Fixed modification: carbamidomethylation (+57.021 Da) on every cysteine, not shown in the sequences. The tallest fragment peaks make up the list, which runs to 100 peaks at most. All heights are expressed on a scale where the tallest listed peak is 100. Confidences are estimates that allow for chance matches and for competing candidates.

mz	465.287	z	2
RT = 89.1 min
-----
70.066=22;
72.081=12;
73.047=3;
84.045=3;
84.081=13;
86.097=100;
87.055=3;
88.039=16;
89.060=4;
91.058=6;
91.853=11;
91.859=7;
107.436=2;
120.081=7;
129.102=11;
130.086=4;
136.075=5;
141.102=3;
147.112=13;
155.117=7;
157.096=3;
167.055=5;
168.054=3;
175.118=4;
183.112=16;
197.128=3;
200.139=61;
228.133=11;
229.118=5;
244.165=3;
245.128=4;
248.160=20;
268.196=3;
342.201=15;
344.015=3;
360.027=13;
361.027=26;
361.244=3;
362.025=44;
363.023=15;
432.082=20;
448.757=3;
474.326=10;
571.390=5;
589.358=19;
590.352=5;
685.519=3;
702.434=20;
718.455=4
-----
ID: NLIDLLTK
Probability: 0.90
Chemical formula: C42H76N10O13
Theoretical neutral mass: 928.5593 Da
Intensity explained: 54%
Bonds covered: 6 of 7
From protein: Helicase SWR1 (SWR1, Q05471)
Measured neutral mass: 928.559 Da
Annotated peaks:
84.081 → imm(K-17)
86.097 → imm(L/I)
87.055 → a1
88.039 → imm(D)
129.102 → y1-18
130.086 → y1-17
147.112 → y1
200.139 → a2
228.133 → b2
229.118 → internal ID
248.160 → y2
342.201 → internal LID
361.244 → y3
474.326 → y4
589.358 → y5
702.434 → y6

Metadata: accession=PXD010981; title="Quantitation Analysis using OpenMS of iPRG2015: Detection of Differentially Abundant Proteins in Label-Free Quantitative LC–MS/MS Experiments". In terms of species, the sample is from Saccharomyces cerevisiae. The sample: strain: S288c (ATCC 204508); material: tryptic digest of whole cells with spiked-in protein digests; spike-in mixture: sample 1. The proteins were cleaved with trypsin. Fragmentation was carried out by HCD, with Q Exactive as the instrument.